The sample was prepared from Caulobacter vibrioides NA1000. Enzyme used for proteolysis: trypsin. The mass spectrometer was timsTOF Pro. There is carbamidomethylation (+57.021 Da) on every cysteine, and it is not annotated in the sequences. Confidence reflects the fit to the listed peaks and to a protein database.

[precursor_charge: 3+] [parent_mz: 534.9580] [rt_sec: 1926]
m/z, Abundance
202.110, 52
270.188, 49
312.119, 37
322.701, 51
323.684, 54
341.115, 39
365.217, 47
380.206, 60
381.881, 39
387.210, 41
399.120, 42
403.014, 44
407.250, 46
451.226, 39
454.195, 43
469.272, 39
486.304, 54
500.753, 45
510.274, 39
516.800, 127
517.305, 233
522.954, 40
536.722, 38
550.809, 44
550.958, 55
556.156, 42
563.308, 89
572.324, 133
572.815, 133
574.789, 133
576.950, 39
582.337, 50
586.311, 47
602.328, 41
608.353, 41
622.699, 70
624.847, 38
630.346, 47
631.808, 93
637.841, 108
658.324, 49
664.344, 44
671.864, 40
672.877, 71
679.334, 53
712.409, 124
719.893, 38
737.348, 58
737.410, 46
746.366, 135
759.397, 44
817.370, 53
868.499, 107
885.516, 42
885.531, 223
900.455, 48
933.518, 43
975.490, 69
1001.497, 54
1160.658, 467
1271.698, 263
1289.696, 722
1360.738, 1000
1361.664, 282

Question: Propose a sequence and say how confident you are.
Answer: ELAEQFGVSRPTLR - 0.99

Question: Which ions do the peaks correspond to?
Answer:
  365.217 y6++
  469.272 y4-NH3
  486.304 y4
  516.800 y9++
  572.324 y10-NH3++
  658.324 b12++
  671.864 y12-H2O++
  712.409 y6-NH3
  737.410 y13++
  868.499 y8-NH3
  885.531 y8
  1160.658 y10
  1271.698 y11-H2O
  1289.696 y11
  1360.738 y12

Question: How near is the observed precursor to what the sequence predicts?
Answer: With a calculated m/z of 534.9581, the error comes to -0.2 ppm.

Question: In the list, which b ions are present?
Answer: b12.

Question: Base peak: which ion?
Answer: Identity of m/z 1360.738: y12 - the last 12 residues (AEQFGVSRPTLR), charge 1+.

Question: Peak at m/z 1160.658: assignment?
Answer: You are looking at y10 at m/z 1160.658, which corresponds to the last 10 residues (QFGVSRPTLR), charge 1+.